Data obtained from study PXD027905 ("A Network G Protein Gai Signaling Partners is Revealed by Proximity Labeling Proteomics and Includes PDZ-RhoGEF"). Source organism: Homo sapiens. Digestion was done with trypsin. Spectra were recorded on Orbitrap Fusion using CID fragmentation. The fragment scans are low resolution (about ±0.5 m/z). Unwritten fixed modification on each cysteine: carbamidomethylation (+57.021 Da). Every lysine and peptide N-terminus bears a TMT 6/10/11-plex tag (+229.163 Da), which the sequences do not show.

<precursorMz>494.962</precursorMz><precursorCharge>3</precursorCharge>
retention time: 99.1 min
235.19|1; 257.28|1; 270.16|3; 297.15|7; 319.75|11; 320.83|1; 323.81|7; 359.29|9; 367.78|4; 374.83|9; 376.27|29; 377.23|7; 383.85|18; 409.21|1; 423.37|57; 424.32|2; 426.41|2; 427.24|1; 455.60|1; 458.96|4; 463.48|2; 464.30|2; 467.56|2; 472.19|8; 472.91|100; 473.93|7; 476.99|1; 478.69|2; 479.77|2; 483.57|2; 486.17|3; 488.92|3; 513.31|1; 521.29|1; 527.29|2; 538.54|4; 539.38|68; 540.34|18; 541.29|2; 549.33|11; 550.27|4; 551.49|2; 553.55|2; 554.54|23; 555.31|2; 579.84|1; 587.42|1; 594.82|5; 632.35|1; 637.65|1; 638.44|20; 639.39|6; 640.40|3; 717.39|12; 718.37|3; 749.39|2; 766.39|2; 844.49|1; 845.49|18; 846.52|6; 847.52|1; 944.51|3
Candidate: VGYPAQVYK
P(correct): 99%
Alternative assignments: nothing close
Modified residues: only the fixed ones
Molecular formula: C65[13C]8H113N13[15N]2O17
Theoretical neutral mass: 1481.8648 Da
Bond coverage: 5 of 8
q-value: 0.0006
From protein: Signal-induced proliferation-associated 1-like protein 3 (SIPA1L3, O60292)
Species: Homo sapiens
Neutral mass: 1481.864 Da
Stretches of unproven order: V1-P4
Fragment annotation: {"y1+ +K": 376.27, "y2+ +Y": 539.38, "y2++": 270.16, "y3+ +V": 638.44, "y3++": 319.75, "y4++ +Q": 383.85, "b4++": 323.81, "b5+ +A": 717.39, "b6+ +Q": 845.49, "b6++": 423.37, "b7+ +V": 944.51, "b7++": 472.91, "b8++ +Y": 554.54, "b5++ or y1-NH3+": 359.29, "b3+ or y7++": 549.33, "y1+ iso1": 377.23, "y2+ iso1": 540.34, "y3+ iso1": 639.39, "b5+ iso1": 718.37, "b6+ iso1": 846.52}